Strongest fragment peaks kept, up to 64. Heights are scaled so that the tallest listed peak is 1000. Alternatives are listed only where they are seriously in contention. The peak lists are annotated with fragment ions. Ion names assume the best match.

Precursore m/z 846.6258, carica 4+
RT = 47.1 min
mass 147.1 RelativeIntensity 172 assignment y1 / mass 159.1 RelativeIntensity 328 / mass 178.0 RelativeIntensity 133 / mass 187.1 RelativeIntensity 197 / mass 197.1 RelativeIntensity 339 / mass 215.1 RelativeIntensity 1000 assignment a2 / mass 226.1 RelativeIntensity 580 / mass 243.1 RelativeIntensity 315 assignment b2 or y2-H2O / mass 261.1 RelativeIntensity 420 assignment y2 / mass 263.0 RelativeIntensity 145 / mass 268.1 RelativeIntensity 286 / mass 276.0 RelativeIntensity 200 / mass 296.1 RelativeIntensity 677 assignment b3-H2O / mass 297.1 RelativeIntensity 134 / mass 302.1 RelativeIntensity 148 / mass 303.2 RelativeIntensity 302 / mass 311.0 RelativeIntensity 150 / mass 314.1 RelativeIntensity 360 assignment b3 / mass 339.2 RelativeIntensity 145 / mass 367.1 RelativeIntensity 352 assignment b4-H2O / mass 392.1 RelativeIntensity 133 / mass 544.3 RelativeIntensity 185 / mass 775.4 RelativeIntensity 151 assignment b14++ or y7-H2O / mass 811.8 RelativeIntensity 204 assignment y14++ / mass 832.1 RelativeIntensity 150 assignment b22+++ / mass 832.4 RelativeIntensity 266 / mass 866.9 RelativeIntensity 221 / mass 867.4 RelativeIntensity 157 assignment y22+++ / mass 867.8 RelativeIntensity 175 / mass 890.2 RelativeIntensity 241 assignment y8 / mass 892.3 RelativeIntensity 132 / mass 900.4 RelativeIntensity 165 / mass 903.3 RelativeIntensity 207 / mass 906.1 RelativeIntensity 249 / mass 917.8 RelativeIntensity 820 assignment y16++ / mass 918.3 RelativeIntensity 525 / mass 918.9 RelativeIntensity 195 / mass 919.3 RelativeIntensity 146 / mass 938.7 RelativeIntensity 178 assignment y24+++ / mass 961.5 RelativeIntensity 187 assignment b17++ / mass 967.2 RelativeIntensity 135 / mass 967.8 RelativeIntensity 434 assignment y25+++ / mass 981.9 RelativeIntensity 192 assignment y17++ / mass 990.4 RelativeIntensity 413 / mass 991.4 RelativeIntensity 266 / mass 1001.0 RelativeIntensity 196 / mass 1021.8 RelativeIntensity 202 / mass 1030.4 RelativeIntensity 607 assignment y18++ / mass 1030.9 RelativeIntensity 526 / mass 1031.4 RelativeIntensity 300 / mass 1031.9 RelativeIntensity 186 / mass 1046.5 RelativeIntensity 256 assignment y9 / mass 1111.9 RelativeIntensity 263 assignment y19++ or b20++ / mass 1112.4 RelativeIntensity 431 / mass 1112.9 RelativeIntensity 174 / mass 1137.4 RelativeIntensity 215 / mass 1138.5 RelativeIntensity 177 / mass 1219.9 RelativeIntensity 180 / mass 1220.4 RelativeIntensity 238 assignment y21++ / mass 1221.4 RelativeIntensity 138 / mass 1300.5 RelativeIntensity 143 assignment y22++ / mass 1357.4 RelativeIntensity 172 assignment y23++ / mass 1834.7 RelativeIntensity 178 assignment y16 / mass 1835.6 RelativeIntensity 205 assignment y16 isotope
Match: ELAAVSVDC[+57.0215]SEYPKPDC[+57.0215]TAEDRPLC[+57.0215]GSDNK - firm, 99%
Modifications: carbamidomethylation on C9, carbamidomethylation on C17 and carbamidomethylation on C25 | Error: -0.3 ppm | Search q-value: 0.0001

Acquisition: The protease used was trypsin. The peptide ions were fragmented by HCD. Fragment m/z values are accurate only to about 0.5.